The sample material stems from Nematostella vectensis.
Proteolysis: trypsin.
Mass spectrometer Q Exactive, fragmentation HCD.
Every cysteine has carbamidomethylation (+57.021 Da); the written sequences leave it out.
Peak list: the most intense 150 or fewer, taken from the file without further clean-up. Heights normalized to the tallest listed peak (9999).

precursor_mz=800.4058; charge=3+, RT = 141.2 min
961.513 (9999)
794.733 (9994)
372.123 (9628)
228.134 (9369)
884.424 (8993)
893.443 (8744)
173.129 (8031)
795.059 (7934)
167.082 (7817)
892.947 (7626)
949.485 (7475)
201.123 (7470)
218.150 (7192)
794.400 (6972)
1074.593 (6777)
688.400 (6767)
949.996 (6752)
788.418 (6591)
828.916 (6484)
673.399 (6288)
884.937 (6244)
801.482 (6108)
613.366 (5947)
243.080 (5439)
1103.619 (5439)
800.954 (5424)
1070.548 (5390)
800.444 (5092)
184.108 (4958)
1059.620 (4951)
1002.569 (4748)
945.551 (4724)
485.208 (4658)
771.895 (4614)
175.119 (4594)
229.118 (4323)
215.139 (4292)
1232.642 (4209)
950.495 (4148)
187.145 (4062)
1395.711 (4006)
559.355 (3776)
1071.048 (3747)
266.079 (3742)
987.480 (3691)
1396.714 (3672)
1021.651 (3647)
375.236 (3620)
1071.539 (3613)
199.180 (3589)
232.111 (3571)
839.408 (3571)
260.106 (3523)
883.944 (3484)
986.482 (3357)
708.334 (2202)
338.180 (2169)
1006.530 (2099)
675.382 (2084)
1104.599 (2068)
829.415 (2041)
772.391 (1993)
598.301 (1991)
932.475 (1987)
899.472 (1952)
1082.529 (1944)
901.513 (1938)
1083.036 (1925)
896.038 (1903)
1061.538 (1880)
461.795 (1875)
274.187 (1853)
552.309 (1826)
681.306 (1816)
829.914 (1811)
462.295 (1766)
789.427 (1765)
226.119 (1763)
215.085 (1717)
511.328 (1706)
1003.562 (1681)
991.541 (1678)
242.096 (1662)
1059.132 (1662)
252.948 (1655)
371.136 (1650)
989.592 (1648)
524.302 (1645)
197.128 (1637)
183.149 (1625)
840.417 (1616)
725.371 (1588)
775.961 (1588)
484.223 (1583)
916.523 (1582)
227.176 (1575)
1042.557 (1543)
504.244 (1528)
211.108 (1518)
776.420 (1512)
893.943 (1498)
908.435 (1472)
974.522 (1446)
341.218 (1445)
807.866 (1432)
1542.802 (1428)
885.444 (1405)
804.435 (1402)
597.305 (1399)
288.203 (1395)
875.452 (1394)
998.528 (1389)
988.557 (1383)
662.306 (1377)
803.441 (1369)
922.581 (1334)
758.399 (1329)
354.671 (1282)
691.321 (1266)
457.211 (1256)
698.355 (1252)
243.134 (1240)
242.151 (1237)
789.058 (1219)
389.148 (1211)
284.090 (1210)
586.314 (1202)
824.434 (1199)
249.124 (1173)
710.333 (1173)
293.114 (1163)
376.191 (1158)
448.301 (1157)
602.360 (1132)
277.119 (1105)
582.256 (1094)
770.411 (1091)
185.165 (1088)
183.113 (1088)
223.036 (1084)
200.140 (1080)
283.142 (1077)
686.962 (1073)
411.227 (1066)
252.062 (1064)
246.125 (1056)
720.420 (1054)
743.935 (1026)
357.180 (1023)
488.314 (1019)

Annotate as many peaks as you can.
187.145 int TL-28
197.128 int TL-18
199.180 int LL-28
200.140 y2-18
201.123 y2-17
215.139 int TL
218.150 y2
227.176 int LL
229.118 int LD
232.111 a2
242.096 b2-18
242.151 int LQ
243.080 b2-17
243.134 int EL
260.106 b2
293.114 int YE
371.136 b3-18
372.123 b3-17
389.148 b3
484.223 b4-18
485.208 b4-17
552.309 y10(2+)
597.305 b5-18
598.301 b5-17
602.360 y5
673.399 y6
698.355 y12(2+)
725.371 b6-18
770.411 y7-18
771.895 y13(2+)
772.391 y13(2+)+i
788.418 y7
789.427 y7+i
794.400 precursor-18(3+)
794.733 precursor-18(3+)+i
828.916 y14(2+)
829.415 y14(2+)+i
829.914 y14(2+)+2i
839.408 b7-18
840.417 b7-18+i
883.944 y15-18(2+)
884.424 y15-17(2+)
892.947 y15(2+)
893.443 y15(2+)+i
893.943 y15(2+)+2i
901.513 y8
949.485 y16(2+)
986.482 b8-18
987.480 b8-18+i
1002.569 y9
1061.538 y18-18(2+)
1070.548 y18(2+)
1071.048 y18(2+)+i
1082.529 b18-18(2+)
1083.036 b18-18(2+)+i
1103.619 y10
1232.642 y11
1395.711 y12
1396.714 y12+i
1542.802 y13

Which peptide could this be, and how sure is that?
QMELLQNFYETTLDALRDAK
Match confidence: confident

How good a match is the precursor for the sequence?
The error is +4.9 ppm relative to the theoretical m/z of 800.4019.

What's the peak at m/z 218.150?
The peak at m/z 218.150 belongs to y2, i.e. the last 2 residues (AK), charge 1+.

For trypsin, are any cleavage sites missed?
Count: 1. Location: after R17.

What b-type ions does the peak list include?
b2 and b3.